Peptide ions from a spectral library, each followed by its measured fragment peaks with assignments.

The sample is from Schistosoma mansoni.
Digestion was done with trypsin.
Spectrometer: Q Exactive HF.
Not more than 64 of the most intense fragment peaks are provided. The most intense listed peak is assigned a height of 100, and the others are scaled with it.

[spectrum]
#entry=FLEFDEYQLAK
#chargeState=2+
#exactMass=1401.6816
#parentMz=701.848
(99.730, 3)
(102.055, 3) <E immonium>
(112.589, 3)
(120.081, 100) <F immonium>
(128.099, 2)
(130.086, 8) <y1-NH3+>
(136.075, 11) <Y immonium>
(147.113, 9) <y1+>
(170.549, 2)
(174.806, 2)
(175.119, 2)
(200.138, 2) <y2-H2O+>
(200.156, 3)
(201.123, 2) <y2-NH3+>
(203.592, 2)
(205.101, 3)
(215.138, 4) <int. LE-CO>
(218.150, 9) <y2+>
(233.164, 63) <a2+>
(243.134, 4) <int. LE>
(245.077, 6) <int. DE>
(249.123, 3)
(254.520, 2)
(257.196, 10)
(259.108, 3)
(261.159, 20) <b2+>
(288.230, 3)
(292.129, 4) <int. YQ>
(306.611, 2)
(331.234, 10) <y3+>
(331.415, 2)
(341.221, 2)
(355.833, 2)
(374.134, 3) <int. EFD-H2O>
(390.202, 5) <b3+>
(392.145, 5) <int. EFD>
(393.179, 3)
(393.230, 6)
(393.277, 7)
(393.308, 9)
(393.332, 4)
(393.761, 3)
(393.790, 2)
(405.214, 3) <int. YQL>
(408.140, 5) <int. DEY>
(428.287, 4)
(441.280, 3) <y4-H2O+>
(442.266, 3) <y4-NH3+>
(459.291, 5) <y4+>
(503.179, 4)
(551.281, 3)
(610.907, 3)
(622.356, 10) <y5+>
(717.146, 3)
(751.394, 4) <y6+>
(757.837, 3)
(822.678, 4)
(866.422, 7) <y7+>
(907.374, 4)
(955.821, 5)
(1013.494, 37) <y8+>
(1018.483, 5)
(1142.534, 23) <y9+>
(1270.635, 5)
Estimated confidence: 99%

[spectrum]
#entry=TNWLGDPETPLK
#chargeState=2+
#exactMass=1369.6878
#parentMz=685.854
(99.740, 4)
(101.071, 5)
(105.066, 27)
(113.035, 4)
(120.081, 5)
(128.109, 3)
(129.102, 16) <y1-H2O+>
(130.065, 8)
(131.081, 5)
(136.075, 11)
(147.112, 17) <y1+>
(159.091, 100) <W immonium>
(171.113, 4) <int. LG>
(172.071, 4)
(175.119, 17)
(183.149, 6) <int. PL-CO>
(187.086, 4)
(198.087, 4) <b2-H2O+>
(198.120, 8)
(199.071, 3) <b2-NH3+>
(201.123, 3)
(211.143, 7) <int. PL>
(212.103, 4)
(213.032, 8)
(216.097, 63) <b2+>
(220.075, 5)
(227.103, 5) <int. PE>
(248.070, 39)
(255.149, 6)
(257.124, 12)
(259.164, 6)
(260.197, 7) <y2+>
(272.175, 12)
(284.122, 4)
(288.252, 5)
(303.387, 4)
(310.139, 5) <int. PET-H2O>
(328.151, 8) <int. PET>
(341.144, 5)
(357.248, 69) <y3+>
(380.446, 4)
(385.148, 6) <b3-NH3+>
(398.478, 21)
(398.509, 9)
(402.176, 32) <b3+>
(440.286, 6) <y4-H2O+>
(458.298, 19) <y4+>
(567.289, 13)
(571.358, 4)
(573.172, 5)
(574.330, 40)
(592.715, 4)
(598.303, 6)
(666.384, 18) <y6-H2O+>
(673.397, 43)
(682.313, 9)
(712.338, 6)
(779.370, 33)
(836.453, 62)
(856.444, 81) <y8+>
(937.507, 87)
(969.518, 32) <y9+>
(1123.590, 87)
(1155.605, 15) <y10+>
Estimated confidence: 90%

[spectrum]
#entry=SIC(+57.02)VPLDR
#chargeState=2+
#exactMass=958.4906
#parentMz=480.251
(70.065, 12) <P immonium>
(72.081, 12) <V immonium>
(80.369, 3)
(80.372, 2)
(84.045, 6)
(84.081, 7)
(86.097, 57) <L/I immonium>
(87.055, 2)
(101.071, 5)
(102.055, 4)
(110.071, 2)
(120.081, 8)
(128.107, 2)
(130.086, 2)
(133.043, 21) <C(cam) immonium>
(136.075, 11)
(143.118, 2)
(147.112, 5)
(158.092, 2) <y1-NH3+>
(166.086, 2)
(170.569, 2)
(173.128, 76) <a2+>
(175.118, 29) <y1+>
(183.149, 4)
(187.107, 2)
(197.128, 3) <int. VP>
(201.123, 10) <b2+>
(204.133, 3)
(221.128, 5)
(232.111, 24) <int. C(+57.02)V-CO>
(235.107, 2)
(244.165, 4)
(246.126, 2) <int. IC(+57.02)-CO>
(257.197, 7)
(260.106, 4) <int. C(+57.02)V>
(264.134, 6)
(270.144, 11)
(274.121, 2) <int. IC(+57.02)>
(284.159, 2)
(305.181, 2)
(326.170, 3) <int. PLD>
(361.153, 10) <b3+>
(395.211, 4)
(395.242, 5)
(395.283, 2)
(397.351, 2)
(403.229, 2) <y3+>
(440.247, 2)
(452.251, 1)
(462.244, 3)
(483.256, 13) <y4-NH3+>
(500.281, 100) <y4+>
(586.300, 5)
(589.365, 2)
(593.285, 3)
(599.351, 17) <y5+>
(652.496, 2)
(658.157, 2)
(674.349, 2)
(699.384, 2)
(710.341, 2)
(759.378, 77) <y6+>
(826.186, 2)
(882.453, 2)
Estimated confidence: 99%